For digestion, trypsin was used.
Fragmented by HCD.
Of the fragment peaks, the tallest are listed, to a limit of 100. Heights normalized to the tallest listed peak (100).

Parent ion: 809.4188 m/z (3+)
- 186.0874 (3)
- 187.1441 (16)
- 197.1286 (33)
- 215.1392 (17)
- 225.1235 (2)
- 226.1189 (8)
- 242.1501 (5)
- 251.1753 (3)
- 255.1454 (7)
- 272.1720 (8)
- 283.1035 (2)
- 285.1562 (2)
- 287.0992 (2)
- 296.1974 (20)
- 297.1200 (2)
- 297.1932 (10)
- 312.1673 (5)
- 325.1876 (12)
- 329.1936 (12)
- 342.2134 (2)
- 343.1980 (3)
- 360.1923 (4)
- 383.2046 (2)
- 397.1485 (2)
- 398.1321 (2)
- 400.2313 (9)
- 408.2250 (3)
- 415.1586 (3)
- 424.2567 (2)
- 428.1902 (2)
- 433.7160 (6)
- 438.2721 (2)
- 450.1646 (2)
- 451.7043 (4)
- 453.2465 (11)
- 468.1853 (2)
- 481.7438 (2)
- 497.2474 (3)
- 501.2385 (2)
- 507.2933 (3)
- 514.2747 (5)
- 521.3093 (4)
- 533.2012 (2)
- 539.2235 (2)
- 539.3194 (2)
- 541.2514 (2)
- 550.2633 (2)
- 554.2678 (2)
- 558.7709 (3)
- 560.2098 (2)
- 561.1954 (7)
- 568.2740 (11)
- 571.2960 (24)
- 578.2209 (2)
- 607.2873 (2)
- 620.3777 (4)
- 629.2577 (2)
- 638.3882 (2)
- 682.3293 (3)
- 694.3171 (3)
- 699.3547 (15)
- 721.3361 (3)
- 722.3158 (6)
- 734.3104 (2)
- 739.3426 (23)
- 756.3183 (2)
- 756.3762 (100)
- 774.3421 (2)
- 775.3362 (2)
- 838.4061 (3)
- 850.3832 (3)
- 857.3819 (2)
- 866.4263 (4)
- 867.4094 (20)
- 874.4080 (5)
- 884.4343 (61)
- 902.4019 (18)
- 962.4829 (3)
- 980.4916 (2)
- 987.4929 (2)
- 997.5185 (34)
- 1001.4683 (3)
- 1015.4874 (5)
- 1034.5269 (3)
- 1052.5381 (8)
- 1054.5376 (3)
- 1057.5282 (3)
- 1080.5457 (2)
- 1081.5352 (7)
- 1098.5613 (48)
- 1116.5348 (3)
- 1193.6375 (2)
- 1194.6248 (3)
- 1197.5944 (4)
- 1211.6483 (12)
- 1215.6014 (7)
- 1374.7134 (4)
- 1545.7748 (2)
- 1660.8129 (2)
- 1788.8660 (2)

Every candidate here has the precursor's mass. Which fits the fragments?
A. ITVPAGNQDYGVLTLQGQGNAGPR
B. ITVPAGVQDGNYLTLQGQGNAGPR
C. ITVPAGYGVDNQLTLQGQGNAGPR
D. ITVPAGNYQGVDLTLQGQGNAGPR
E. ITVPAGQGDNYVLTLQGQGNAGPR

Option B.

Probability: 0.99
Assignments: 756.3762 y8, 884.4343 y9, 1098.5613 y11, 997.5185 y10, 197.1286 b2-18, 571.2960 y6, 739.3426 y8-17, 296.1974 b3-18, 867.4094 y9-17, 215.1392 b2, 187.1441 a2, 699.3547 y7, 1211.6483 y12, 325.1876 internal-VPAG, 329.1936 y3, 453.2465 internal-PAGVQ, 568.2740 internal-PAGVQD, 400.2313 y4, 272.1720 y2, 226.1189 internal-PAG, 1052.5381 b11, 1081.5352 y11-17, 255.1454 y2-17, 1215.6014 b12, 312.1673 y3-17, 514.2747 y5, 242.1501 internal-LQ, 521.3093 b6-18, 620.3777 b7-18, 1197.5944 b12-18, 1374.7134 y13, 186.0874 internal-QG, 1034.5269 b11-18, 415.1586 internal-QDGN, 497.2474 y5-17, 682.3293 y7-17, 343.1980 internal-TLQ, 1194.6248 y12-17, 980.4916 y10-17, 1660.8129 y16, 1080.5457 y11-18, 638.3882 b7, 1545.7748 y15, 450.1646 internal-DGNY, 287.0992 internal-DGN, 539.3194 b6, 1193.6375 y12-18, 1788.8660 y17, 285.1562 internal-GVQ, 554.2678 y6-17, 383.2046 y4-17